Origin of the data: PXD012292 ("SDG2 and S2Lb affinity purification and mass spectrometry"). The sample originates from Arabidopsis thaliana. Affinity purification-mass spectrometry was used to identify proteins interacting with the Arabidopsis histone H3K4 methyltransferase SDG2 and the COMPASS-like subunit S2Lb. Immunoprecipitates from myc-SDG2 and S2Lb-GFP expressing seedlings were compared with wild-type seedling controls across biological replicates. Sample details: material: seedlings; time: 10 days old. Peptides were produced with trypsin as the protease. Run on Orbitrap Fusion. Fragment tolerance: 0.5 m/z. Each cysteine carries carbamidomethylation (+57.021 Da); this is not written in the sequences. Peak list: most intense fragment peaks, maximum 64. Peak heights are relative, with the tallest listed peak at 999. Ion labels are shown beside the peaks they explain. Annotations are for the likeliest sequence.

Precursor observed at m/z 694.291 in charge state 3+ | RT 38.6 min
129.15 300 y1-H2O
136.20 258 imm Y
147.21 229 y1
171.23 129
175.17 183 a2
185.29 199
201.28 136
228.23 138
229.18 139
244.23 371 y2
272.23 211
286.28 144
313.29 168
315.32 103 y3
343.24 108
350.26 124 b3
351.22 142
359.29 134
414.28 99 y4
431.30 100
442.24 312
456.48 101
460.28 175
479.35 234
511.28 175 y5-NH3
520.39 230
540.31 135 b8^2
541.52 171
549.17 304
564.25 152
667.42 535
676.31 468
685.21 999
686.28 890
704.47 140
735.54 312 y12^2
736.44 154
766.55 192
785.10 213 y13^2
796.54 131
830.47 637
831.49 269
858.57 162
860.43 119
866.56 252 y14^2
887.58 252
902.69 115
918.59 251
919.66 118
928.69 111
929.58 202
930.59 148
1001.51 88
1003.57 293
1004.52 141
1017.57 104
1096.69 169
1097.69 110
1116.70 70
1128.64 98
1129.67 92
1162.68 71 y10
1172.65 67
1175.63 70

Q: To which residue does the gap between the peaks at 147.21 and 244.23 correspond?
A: Between the peaks lies a gap of 97.02, matching proline (P), for which the residue mass is 97.05.

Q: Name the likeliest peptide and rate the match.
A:
1. SDM(+15.99)YVFCCSYSHNVAPK - 99%

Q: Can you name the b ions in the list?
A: b3 and b8.

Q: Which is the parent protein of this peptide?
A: Guanosine nucleotide diphosphate dissociation inhibitor 1 (GDI1, Q96254), residues 331 to 347 (shared; other genes: 2).

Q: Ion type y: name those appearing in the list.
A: y1, y2, y3, y4, y10, y12, y13 and y14.

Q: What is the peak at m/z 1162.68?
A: m/z: 1162.68 | Ion: y10 | Description: the last 10 residues (CSYSHNVAPK), charge 1+